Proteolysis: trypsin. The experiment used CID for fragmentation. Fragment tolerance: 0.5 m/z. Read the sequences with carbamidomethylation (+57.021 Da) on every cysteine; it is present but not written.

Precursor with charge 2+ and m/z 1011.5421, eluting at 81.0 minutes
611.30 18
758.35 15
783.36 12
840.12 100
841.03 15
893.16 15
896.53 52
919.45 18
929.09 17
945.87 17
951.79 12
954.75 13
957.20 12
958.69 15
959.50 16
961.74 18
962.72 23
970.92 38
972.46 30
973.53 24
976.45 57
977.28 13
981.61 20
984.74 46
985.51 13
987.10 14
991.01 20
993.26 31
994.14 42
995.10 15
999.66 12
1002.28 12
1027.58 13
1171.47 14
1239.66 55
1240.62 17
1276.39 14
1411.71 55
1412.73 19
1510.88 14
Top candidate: TELPAVGDPDGVIGELQALK
Probability correct: 0.90
PTMs: none; Theoretical neutral mass: 2021.0681 Da; Mass error: +0.8 ppm; Intensity explained: 38%; Measured neutral mass: 2021.070 Da; Residues the ladder does not order: T1-E2, P4-A5, G7-D8, P9-D10, G11-I13, G14-K20
Fragment matches:
611.30: b6
758.35: y7
783.36: b8
840.12: y17++
896.53: y18++
1027.58: y10
1239.66: y12
1240.62: y12 M+1
1411.71: y14
1412.73: y14 M+1
1510.88: y15